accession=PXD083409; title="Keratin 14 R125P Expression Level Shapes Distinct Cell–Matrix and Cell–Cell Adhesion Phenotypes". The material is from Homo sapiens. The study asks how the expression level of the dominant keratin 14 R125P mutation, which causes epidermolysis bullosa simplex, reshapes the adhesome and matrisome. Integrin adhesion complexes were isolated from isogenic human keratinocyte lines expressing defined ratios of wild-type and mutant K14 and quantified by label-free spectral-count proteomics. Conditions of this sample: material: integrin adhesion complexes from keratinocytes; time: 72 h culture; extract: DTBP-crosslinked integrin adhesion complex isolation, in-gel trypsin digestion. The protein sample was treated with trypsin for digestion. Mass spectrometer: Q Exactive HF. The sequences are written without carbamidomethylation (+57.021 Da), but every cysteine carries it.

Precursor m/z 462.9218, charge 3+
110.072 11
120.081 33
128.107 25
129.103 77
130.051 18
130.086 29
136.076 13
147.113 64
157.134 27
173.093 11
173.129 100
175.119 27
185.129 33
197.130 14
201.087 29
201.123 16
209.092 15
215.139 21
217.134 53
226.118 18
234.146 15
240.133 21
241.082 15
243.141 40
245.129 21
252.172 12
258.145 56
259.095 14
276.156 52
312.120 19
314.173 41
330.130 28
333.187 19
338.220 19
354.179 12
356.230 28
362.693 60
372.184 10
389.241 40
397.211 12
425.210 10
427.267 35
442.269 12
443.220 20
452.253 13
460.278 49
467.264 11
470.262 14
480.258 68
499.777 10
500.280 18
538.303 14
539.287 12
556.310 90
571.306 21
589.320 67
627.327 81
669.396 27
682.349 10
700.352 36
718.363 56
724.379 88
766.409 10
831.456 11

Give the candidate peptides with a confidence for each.
NKLAELEEALQ(+0.98)K [99%]

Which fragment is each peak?
147.11 (y1), 276.16 (y2), 389.24 (y3), 460.28 (y4), 589.32 (y5), 718.36 (y6), 356.23 (b3), 427.27 (b4), 556.31 (b5), 669.40 (b6), 129.10 (y1-H2O), 130.09 (y1-NH3), 258.15 (y2-H2O), 442.27 (y4-H2O), 571.31 (y5-H2O), 700.35 (y6-H2O), 226.12 (b2-NH3), 338.22 (b3-H2O), 538.30 (b5-H2O), 539.29 (b5-NH3), 312.12 (int(EEA-H2O)), 314.17 (int(LAE)), 330.13 (int(EEA))

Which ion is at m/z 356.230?
The m/z 356.230 peak is b3, meaning the first 3 residues (NKL), charge 1+.

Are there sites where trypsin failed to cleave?
Missed after K2; count 1.

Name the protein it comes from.
Keratin, type II cytoskeletal 5 (KRT5, P13647), residues 430 to 441.

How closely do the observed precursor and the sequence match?
theoretical_mz=462.9207; error=+2.4 ppm.